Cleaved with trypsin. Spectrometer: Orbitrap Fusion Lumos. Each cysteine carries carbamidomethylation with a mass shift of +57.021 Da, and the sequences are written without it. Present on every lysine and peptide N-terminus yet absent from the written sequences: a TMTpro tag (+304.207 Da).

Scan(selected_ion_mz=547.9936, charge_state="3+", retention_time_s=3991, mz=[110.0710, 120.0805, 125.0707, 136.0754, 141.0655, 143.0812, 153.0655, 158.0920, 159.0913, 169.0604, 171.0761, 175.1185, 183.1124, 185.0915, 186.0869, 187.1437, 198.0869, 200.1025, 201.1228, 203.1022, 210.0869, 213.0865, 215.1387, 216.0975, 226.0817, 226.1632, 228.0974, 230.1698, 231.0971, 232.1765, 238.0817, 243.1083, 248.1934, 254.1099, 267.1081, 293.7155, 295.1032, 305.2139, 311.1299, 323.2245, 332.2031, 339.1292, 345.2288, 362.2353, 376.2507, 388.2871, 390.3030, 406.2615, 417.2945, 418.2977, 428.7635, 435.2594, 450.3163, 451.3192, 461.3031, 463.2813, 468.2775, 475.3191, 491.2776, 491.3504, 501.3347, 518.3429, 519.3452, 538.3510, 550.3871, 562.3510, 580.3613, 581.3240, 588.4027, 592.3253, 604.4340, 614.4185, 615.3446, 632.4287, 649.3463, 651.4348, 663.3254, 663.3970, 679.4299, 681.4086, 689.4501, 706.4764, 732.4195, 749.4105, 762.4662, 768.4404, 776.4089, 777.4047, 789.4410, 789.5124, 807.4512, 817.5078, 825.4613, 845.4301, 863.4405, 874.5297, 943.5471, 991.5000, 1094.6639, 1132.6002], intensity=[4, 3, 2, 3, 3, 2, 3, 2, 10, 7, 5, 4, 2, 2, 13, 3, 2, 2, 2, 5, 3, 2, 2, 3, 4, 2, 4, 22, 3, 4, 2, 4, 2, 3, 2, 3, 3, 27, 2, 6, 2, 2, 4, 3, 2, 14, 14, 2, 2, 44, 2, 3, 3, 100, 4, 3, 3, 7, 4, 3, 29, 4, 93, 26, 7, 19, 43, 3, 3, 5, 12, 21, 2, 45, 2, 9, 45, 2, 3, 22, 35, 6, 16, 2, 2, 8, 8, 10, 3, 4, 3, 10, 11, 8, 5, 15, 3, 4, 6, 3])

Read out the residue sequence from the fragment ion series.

The precursor ion at m/z 547.9936 carries charge 3+, so its neutral mass is 1640.959 Da.

Reading the y ions from the C-terminus, with water plus a proton (19.018) as the start:
y1 451.3192: +432.3014 = K(+304.21)
y2 580.3613: +129.0421 = E
y3 681.4086: +101.0473 = T
y4 768.4404: +87.0318 = S
y5 825.4613: +57.0209 = G
Step from the last y ion to MH+: 816.50 = a gap (residues unknown)

b-ion series, N-terminus onward, starting at 1.007 (a proton):
b1 418.2977: +417.2904 = L/I with the terminal +304.21
b2 519.3452: +101.0475 = T
b3 632.4287: +113.0835 = L/I
b4 689.4501: +57.0214 = G
b5 817.5078: +128.0577 = Q
b6 874.5297: +57.0219 = G

Sequence matched: ITIGQGSTEK (theoretical mass 1640.959 Da). The ladders do not distinguish L from I.

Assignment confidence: secure, 99%
Labelled peaks:
int. GQ-CO	158.0920
int. GQ	186.0869
int. TI-CO	187.1437
int. TE-CO	203.1022
int. TE-H2O	213.0865
int. TI	215.1387
y1^2+	226.1632
int. TE	231.0971
int. GQG	243.1083
whole tag	305.2139
y3-H2O^2+	332.2031
a1	390.3030
b1	418.2977
y1	451.3192
a2	491.3504
b2-H2O	501.3347
b2	519.3452
y2-H2O	562.3510
y2	580.3613
a3	604.4340
b3-H2O	614.4185
b3	632.4287
y3-H2O	663.3970
y3	681.4086
b4	689.4501
y4	768.4404
a5	789.5124
y5-H2O	807.4512
b5	817.5078
y5	825.4613
b6	874.5297
b7-H2O	943.5471
Further peaks fit a co-eluting peptide: GEGDLSQLSK, 3+, precursor 547.98. Ions: b2 491.2776, y2 538.3510, y3 651.4348, b4 663.3254, b5 776.4089, b6 863.4405, b7 991.5000